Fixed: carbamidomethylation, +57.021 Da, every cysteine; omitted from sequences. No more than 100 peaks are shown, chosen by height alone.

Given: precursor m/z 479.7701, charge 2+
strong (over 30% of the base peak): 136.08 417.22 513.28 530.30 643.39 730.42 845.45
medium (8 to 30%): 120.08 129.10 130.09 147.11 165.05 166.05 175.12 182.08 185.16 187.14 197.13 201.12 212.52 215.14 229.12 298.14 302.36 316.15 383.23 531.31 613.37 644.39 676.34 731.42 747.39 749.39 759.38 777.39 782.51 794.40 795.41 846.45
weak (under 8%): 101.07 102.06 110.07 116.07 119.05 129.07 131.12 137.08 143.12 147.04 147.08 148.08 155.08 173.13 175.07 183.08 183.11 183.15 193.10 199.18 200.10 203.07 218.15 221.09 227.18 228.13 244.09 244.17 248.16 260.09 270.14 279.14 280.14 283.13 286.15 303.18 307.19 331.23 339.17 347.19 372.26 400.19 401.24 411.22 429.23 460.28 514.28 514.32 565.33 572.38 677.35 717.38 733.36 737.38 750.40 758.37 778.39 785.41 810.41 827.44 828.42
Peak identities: 845.45 -> y7, 530.30 -> y4, 730.42 -> y6, 513.28 -> y4-NH3, 643.39 -> y5, 417.22 -> y3, 846.45 -> y7 13C, 229.12 -> b2, 175.12 -> y1, 316.15 -> b3, 298.14 -> b3-H2O, 731.42 -> y6 13C, 201.12 -> a2, 531.31 -> y4 13C, 644.39 -> y5 13C, 101.07 -> Imm-Q, 514.28 -> y4-NH3 13C, 400.19 -> y3-NH3, 401.24 -> a4, 828.42 -> y7-NH3, 303.18 -> y2, 411.22 -> b4-H2O, 827.44 -> y7-H2O, 286.15 -> y2-NH3, 429.23 -> b4
Interpretation: LDSLINQR
Est. probability: 0.99
Alternative assignments: none found
Modified residues: none
Elemental formula: C40H71N13O14
Error: +1.4 ppm
Intensity explained: 39%
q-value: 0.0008
Measured neutral mass: 957.526 Da
Residues the ladder does not order: none

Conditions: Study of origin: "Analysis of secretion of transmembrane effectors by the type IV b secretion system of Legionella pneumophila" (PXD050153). The sample analysed here came from Legionella pneumophila. Sucrose gradient membrane fractionation into 12 fractions, optional 8 M urea extraction, SDS-PAGE, in-gel trypsin/chymotrypsin digestion; Easy-nLC 1200 reversed phase 57 or 87 min gradient, Q Exactive HF data-dependent HCD. Digestion protease: trypsin. Fragment ions were generated by HCD.